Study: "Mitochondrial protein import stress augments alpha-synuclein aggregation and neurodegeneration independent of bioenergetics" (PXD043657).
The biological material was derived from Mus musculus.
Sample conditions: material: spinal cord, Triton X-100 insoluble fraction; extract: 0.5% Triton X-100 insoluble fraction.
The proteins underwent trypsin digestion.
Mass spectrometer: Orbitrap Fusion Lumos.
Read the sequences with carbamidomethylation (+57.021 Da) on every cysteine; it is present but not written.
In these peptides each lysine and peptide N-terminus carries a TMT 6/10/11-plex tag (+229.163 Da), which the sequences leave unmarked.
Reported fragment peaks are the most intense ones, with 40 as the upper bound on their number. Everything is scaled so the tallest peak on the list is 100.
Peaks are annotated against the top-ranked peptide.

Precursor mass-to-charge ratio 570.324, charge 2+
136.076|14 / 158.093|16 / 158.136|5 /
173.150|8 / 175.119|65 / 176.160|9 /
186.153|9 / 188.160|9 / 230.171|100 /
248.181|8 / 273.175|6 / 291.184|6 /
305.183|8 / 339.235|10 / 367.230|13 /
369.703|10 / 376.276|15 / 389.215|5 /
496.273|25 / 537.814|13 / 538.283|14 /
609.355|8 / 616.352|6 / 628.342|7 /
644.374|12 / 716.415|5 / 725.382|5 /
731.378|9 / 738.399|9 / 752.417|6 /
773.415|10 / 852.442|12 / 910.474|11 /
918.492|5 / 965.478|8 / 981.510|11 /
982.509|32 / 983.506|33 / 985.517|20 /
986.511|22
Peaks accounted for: y1-NH3+ = 158.093, y1+ = 175.119, intact tag = 230.171, a1+ = 339.235, b1+ = 367.230, b4++ = 369.703, b2+ = 496.273, b3+ = 609.355, y5+ = 644.374, b4+ = 738.399, y6+ = 773.415, b5+ = 852.442
Proposed sequence: HEIENLR (tentative, 50%) or HELENLR (tentative, 50%)
Mass alone cannot separate the I and L versions.
Observed mass: 1138.633 Da